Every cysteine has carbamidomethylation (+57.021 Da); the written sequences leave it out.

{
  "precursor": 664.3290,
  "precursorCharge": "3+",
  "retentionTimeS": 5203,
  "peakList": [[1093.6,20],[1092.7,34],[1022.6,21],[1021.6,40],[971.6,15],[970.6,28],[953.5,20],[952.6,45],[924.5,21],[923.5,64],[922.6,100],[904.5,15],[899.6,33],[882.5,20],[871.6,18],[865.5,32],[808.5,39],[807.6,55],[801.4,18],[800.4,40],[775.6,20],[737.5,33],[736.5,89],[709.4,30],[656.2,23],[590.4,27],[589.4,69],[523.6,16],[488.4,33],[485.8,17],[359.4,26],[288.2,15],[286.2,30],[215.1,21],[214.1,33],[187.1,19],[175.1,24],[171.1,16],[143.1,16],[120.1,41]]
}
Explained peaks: 175.1 (y1+), 288.2 (y2+), 359.4 (y3+), 488.4 (y4+), 589.4 (y5+), 736.5 (y6+), 807.6 (y7+), 922.6 (y8+), 1021.6 (y9+), 1092.7 (y10+), 775.6 (y15++), 214.1 (b2+), 800.4 (b8+), 899.6 (b9+), 970.6 (b10+), 485.8 (b10++), 904.5 (y8-H2O+), 882.5 (b9-NH3+), 952.6 (b10-H2O+), 120.1 (immonium F), 590.4 (y5+ 13C), 737.5 (y6+ 13C), 801.4 (b8+ 13C), 923.5 (y8+ 13C), 953.5 (b10-H2O+ 13C), 971.6 (b10+ 13C), 1022.6 (y9+ 13C), 1093.6 (y10+ 13C)
Rank 1: VNLDGEDGVAVDAFTEAIR
Confidence: 99%
Mods: none; Theoretical neutral mass: 1989.9643 Da; Matched intensity: 78%; Backbone bonds with an ion: 13 of 18; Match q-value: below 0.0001; Protein's organism: Toxoplasma gondii; Neutral mass: 1989.965 Da

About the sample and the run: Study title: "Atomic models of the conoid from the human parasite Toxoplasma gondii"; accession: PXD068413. organism=Toxoplasma gondii. Digest: trypsin. Measurements were performed with Orbitrap Eclipse as the instrument. MS2 resolution: low (0.5 m/z tolerance).